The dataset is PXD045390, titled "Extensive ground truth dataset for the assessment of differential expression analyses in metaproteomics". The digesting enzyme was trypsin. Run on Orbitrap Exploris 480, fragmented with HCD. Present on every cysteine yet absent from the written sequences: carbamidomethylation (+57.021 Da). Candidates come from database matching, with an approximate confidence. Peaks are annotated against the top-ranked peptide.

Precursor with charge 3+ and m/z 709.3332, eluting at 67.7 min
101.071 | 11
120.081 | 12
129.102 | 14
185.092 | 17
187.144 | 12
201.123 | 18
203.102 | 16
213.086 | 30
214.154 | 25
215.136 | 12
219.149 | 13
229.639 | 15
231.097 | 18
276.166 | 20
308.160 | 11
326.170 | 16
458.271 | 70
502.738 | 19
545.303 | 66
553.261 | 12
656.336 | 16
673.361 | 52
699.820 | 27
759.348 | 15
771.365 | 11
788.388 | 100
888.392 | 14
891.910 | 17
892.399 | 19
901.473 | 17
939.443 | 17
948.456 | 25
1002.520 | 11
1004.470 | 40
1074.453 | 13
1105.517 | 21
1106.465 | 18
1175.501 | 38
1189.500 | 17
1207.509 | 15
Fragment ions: 788.388 y7, 458.271 y4, 545.303 y5, 673.361 y6, 213.086 b2-H2O, 948.456 y17++, 1106.465 b10-H2O, 231.097 b2, 185.092 internal-SP, 939.443 y17-H2O++, 891.910 y16++, 901.473 y8, 203.102 a2, 326.170 b3-H2O, 656.336 y6-NH3, 229.639 y4++, 1207.509 b11-H2O, 759.348 b7, 187.144 internal-TL-CO, 215.136 internal-TL, 1002.520 y9, 101.071 immonium Q, 771.365 y7-NH3
Likeliest peptide: ETLDDGKSYDTLDQSPVSR (99%)
Modifications: none; Monoisotopic mass: 2124.9811 Da; Precursor error: -1.6 ppm; Share of listed intensity explained: 64%; Measured neutral mass: 2124.978 Da; Residues the ladder does not order: E1-T2, D4-K7, S8-D10, P16-R19